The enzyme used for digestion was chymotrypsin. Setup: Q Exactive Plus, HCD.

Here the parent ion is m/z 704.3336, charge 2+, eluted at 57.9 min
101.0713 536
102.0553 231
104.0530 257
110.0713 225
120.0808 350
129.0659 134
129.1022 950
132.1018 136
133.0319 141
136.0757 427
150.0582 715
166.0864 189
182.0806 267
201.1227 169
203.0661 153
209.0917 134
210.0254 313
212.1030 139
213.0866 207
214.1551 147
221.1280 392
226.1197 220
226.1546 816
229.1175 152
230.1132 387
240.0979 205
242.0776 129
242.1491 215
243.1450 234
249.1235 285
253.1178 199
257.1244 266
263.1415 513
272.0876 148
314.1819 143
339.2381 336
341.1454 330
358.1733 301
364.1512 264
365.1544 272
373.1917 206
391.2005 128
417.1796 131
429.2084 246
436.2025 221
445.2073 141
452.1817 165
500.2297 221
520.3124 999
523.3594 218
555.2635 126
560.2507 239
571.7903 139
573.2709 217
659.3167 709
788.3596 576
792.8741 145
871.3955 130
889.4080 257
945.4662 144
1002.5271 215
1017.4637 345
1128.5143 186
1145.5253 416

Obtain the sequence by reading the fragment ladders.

The precursor ion at m/z 704.3336 carries charge 2+, so its neutral mass is 1406.653 Da.

From a start of water plus a proton (19.018), the y ions read from the C-terminal end:
y1 150.0582: +131.0404 = M
y2 263.1415: +113.0833 = L/I
y3 391.2005: +128.0590 = Q
Taking the last y ion from MH+ leaves 1016.46 = an unread stretch

b ions read from the N-terminal end; the starting point is a proton (1.007):
b2 243.1450: +242.1377 = a gap that could be E + L/I, or K + N
b3 314.1819: +71.0369 = A
b4 429.2084: +115.0265 = D
b5 560.2507: +131.0423 = M
b6 659.3167: +99.0660 = V
b7 788.3596: +129.0429 = E
b8 889.4080: +101.0484 = T
b9 1017.4637: +128.0557 = Q
b10 1145.5253: +128.0616 = Q
From the last b ion to the whole peptide (MH+, less water): 244.12 = a gap that could be F + P, or L/I + M

The steps fix [gap 242.1377]ADMVETQQLM, where a mass stands for residues that they leave open. Read L as L or I.

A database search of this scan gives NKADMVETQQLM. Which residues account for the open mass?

242.1377 = NK (calculated 242.138)
Total: 1406.653 Da calculated, 1406.653 Da from the precursor.

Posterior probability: 99%
Peak labels:
imm. Q	101.0713
imm. E	102.0553
imm. M	104.0530
y1	150.0582
b2-NH3	226.1197
b2	243.1450
y2	263.1415
b3	314.1819
internal TQQ	358.1733
y3-H2O	373.1917
y3	391.2005
internal ADMV	417.1796
b4	429.2084
b8-H2O++	436.2025
b8++	445.2073
b9-H2O++	500.2297
b5	560.2507
b10++	573.2709
b6	659.3167
b7	788.3596
b8-H2O	871.3955
b8	889.4080
b9	1017.4637
b10	1145.5253